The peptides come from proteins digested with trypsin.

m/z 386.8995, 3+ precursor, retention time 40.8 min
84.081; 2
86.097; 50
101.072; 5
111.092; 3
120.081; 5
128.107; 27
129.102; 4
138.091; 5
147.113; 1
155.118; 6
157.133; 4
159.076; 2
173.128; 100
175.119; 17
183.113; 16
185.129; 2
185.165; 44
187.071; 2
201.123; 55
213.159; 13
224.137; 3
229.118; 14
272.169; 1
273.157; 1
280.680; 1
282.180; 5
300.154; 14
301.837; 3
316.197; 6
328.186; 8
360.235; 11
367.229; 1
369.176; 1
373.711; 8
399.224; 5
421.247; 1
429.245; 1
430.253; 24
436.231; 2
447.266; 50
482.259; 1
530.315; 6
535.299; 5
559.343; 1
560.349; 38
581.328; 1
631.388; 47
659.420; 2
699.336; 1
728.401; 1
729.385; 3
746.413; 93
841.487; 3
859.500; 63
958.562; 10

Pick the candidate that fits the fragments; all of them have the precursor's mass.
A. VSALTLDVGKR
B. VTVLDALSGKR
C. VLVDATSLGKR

B: VTVLDALSGKR. Matching the b and y ions to the spectrum gives 3 for A, 15 for B and 6 for C.

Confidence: 99%
Fragment annotation: 84.081 -> imm K-NH3, 86.097 -> imm L/I, 157.133 -> internal-AL-CO, 159.076 -> internal-DA-CO, 173.128 -> a2+, 175.119 -> y1+, 183.113 -> b2-H2O+, 185.129 -> internal-AL, 185.165 -> internal-VL-CO, 187.071 -> internal-DA, 201.123 -> b2+, 213.159 -> internal-VL, 224.137 -> y4++, 229.118 -> internal-LD, 272.169 -> y5-NH3++, 273.157 -> internal-SGK, 280.680 -> y5++, 282.180 -> b3-H2O+, 300.154 -> internal-LDA, 316.197 -> y6++, 328.186 -> internal-VLD, 360.235 -> y3+, 373.711 -> y7++, 399.224 -> internal-VLDA, 421.247 -> y8-H2O++, 430.253 -> y8++, 447.266 -> y4+, 530.315 -> y10++, 560.349 -> y5+, 581.328 -> b6-H2O+, 631.388 -> y6+, 728.401 -> y7-H2O+, 729.385 -> y7-NH3+, 746.413 -> y7+, 841.487 -> y8-H2O+, 859.500 -> y8+, 958.562 -> y9+